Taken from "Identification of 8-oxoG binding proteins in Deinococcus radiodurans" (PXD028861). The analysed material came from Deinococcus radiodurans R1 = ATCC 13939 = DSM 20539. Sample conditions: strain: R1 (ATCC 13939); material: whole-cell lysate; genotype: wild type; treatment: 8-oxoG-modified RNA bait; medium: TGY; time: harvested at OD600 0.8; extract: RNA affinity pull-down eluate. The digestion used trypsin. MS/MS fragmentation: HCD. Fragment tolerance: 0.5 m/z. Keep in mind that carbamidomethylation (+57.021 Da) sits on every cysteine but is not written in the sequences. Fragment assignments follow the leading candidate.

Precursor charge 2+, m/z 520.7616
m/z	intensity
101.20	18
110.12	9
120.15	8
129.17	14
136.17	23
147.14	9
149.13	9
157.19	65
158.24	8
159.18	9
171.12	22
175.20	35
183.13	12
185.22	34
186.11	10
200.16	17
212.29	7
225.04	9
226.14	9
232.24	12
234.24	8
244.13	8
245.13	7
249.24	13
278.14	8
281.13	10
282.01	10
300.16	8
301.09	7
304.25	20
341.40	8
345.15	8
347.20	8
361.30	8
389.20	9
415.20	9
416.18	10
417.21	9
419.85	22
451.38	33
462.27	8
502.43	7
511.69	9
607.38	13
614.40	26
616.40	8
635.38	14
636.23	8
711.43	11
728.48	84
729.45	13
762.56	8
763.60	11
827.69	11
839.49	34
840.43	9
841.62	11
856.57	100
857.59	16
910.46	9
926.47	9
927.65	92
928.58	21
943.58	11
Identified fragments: 175.20 = y1+ +R; 304.25 = y2+ +E; 451.38 = y3+ +F; 614.40 = y4+ +Y; 728.48 = y5+ +N; 856.57 = y6+ +Q; 927.65 = y7+ +A; 185.22 = b2+ +IA; 711.43 = y5-NH3+; 839.49 = y6-NH3+; 157.19 = a2+ or y1-H2O+; 120.15 = Imm-F; 136.17 = Imm-Y; 729.45 = y5+ isotope; 840.43 = y6-NH3+ isotope; 857.59 = y6+ isotope; 928.58 = y7+ isotope
Possible sequences: {"IAQNYFER": 0.99}
Modified residues: none
Formula: C47H69N13O14
Calculated monoisotopic mass: 1039.5087 Da
Mass error: -0.0 ppm
Backbone bonds with an ion: 7 of 7
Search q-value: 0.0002
Observed mass: 1039.509 Da
Residues the ladder does not order: none